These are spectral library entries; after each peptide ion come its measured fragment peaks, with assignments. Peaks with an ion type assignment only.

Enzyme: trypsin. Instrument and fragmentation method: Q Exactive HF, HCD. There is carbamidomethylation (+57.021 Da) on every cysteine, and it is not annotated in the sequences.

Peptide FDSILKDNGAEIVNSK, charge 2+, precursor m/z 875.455
- 348.188 [100.0] = y3
- 1046.511 [96.3] = y10
- 350.135 [80.8] = b3
- 447.257 [78.5] = y4
- 1174.597 [73.1] = y11
- 744.408 [71.9] = y14^2
- 931.502 [60.4] = y9
- 445.208 [59.5] = b4-18
- 234.143 [55.7] = y2
- 1287.691 [52.7] = y12
- 866.946 [31.4] = parent-17^2
- 129.102 [31.2] = y1-18
- 463.218 [28.9] = b4
- 644.347 [26.4] = y12^2
- 332.125 [25.6] = b3-18
- 435.222 [24.2] = a4
- 147.113 [21.8] = y1
- 576.300 [19.6] = b5
- 760.413 [18.3] = y7
- 819.432 [18.3] = b7
- 331.164 [17.2] = y3-17
- 595.785 [16.2] = b11^2
- 263.105 [16.1] = b2
- 817.436 [15.7] = y8
- 120.081 [14.6] = imm F
- 214.119 [13.1] = internal VN
Conf.: 0.99

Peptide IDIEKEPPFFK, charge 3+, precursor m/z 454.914
- 635.355 [100.0] = y5
- 129.102 [89.6] = y1-18
- 201.123 [89.4] = a2
- 229.118 [52.6] = b2
- 147.113 [42.9] = y1
- 538.306 [34.0] = y4
- 120.081 [33.6] = imm F
- 625.328 [31.5] = y10^2
- 240.134 [30.8] = internal EK-18
- 294.181 [30.3] = y2
- 764.401 [21.8] = y6
- 892.489 [20.7] = y7
- 130.087 [10.3] = y1-17
- 318.182 [9.0] = y5^2
- 102.056 [7.3] = imm E
- 1021.531 [7.2] = y8
- 258.144 [7.0] = internal EK
- 441.249 [6.6] = y3
- 217.134 [6.3] = internal PF-28
- 245.128 [6.1] = internal PF
- 746.386 [5.7] = y6-18
- 502.268 [5.2] = y8-18^2
- 616.313 [4.7] = y10-18^2
Conf.: 0.99